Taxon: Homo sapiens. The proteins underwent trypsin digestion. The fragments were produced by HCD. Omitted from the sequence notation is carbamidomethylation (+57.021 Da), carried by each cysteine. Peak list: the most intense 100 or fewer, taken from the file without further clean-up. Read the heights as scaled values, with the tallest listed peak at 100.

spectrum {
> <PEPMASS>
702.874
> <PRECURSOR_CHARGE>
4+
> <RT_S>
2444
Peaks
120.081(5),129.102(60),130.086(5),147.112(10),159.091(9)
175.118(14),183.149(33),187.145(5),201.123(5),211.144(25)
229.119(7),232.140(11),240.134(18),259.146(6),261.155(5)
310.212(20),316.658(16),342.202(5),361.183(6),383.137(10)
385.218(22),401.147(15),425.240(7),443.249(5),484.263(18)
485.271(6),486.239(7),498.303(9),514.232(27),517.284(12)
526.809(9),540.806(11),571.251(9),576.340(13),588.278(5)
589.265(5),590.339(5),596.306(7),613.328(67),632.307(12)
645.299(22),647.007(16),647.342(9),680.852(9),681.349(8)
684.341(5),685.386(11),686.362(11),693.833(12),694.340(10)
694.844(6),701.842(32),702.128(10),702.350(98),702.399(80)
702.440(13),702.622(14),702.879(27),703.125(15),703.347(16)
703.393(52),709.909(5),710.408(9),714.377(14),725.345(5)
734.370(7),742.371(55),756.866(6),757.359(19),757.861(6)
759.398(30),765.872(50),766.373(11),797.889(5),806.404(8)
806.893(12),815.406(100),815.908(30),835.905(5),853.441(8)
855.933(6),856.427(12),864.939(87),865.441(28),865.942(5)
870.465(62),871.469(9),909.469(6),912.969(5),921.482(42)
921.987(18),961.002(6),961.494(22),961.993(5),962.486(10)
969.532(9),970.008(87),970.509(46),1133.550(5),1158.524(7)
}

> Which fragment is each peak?
- 159.091: imm W
- 175.118: y1
- 183.149: internal PL-CO
- 201.123: internal LD-CO
- 211.144: internal PL
- 229.119: internal LD
- 232.140: y2
- 259.146: y4 2+
- 310.212: internal PLV
- 316.658: y5 2+
- 342.202: internal LDI
- 361.183: y3
- 385.218: b3
- 484.263: b8 2+
- 486.239: y8-H2O 2+
- 498.303: b4
- 517.284: y4
- 540.806: b9 2+
- 588.278: y9 2+
- 590.339: b10 2+
- 596.306: b5-NH3
- 613.328: b5
- 632.307: y5
- 645.299: y10 2+
- 647.007: y16 3+
- 647.342: y16 3+ 13C
- 714.377: a6
- 725.345: b6-NH3
- 742.371: b6
- 756.866: y12-H2O 2+
- 757.359: y12-NH3 2+
- 757.861: y12-NH3 2+ 13C
- 765.872: y12 2+
- 766.373: y12 2+ 13C
- 806.404: y13-H2O 2+
- 806.893: y13-NH3 2+
- 815.406: y13 2+
- 815.908: y13 2+ 13C
- 853.441: b7-NH3
- 855.933: y14-H2O 2+
- 856.427: y14-NH3 2+
- 864.939: y14 2+
- 865.441: y14 2+ 13C
- 865.942: y14 2+ 13C2
- 870.465: b7
- 871.469: b7 13C
- 912.969: y15-NH3 2+
- 921.482: y15 2+
- 921.987: y15 2+ 13C
- 961.002: y16-H2O 2+
- 961.494: y16-NH3 2+
- 961.993: y16-NH3 2+ 13C
- 970.008: y16 2+
- 970.509: y16 2+ 13C
- 1158.524: y9-NH3

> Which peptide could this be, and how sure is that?
RLDIDEKPLVVQLNWNKDDREGR - 0.99

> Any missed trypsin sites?
The sequence shows 3: after R1, K17 and R20.